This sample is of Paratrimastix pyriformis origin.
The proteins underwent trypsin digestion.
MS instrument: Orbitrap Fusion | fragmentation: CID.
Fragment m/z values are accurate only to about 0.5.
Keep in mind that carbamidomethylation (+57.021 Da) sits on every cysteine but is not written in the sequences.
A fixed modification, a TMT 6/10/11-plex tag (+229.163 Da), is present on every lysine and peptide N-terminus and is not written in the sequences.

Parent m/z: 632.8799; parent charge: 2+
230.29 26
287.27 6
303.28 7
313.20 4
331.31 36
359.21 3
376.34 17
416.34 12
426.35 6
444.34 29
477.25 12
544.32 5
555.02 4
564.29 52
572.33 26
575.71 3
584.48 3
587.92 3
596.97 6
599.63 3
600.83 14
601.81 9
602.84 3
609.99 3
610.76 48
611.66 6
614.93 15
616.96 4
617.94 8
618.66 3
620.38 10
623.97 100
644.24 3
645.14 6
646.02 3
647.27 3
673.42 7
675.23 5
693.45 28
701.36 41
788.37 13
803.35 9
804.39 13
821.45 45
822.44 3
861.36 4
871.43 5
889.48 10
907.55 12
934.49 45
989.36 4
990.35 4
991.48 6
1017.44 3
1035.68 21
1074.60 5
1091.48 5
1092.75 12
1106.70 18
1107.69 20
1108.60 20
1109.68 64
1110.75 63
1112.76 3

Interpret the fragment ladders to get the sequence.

Precursor neutral mass is 1263.745 Da (m/z 632.8799, charge state 2+).

We read the y series from the C-terminus, starting from water plus a proton (19.018):
y1 376.34: +357.32 = K(+229.16)
y2 477.25: +100.91 = T
y3 564.29: +87.04 = S
y4 693.45: +129.16 = E
y5 821.45: +128.00 = Q
y6 934.49: +113.04 = L/I
From: last y ion; to: whole peptide (MH+); difference: 330.26 = T with the terminal +229.16

b series | from N-terminus | start H+ (1.007):
b1 331.31: +330.30 = T with the terminal +229.16
b2 444.34: +113.03 = L/I
b3 572.33: +127.99 = Q
b4 701.36: +129.03 = E
b5 788.37: +87.01 = S
b6 889.48: +101.11 = T
How far from the last b ion to MH+ minus water? 357.26 = K(+229.16)

Answer: the peptide is TIQESTK, with calculated mass 1263.744 Da. Note that the steps do not separate L from I.

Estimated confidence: 99%
Ion assignments: a1 (303.28), b1 (331.31), y1-NH3 (359.21), y1 (376.34), a2 (416.34), b2-H2O (426.35), b2 (444.34), y2 (477.25), a3 (544.32), y3 (564.29), b3 (572.33), p-H2O++ (623.97), a4 (673.42), y4 (693.45), b4 (701.36), b5 (788.37), y5-H2O (803.35), y5-NH3 (804.39), y5 (821.45), y5 M+1 (822.44), b6-H2O (871.43), b6 (889.48), y6 (934.49)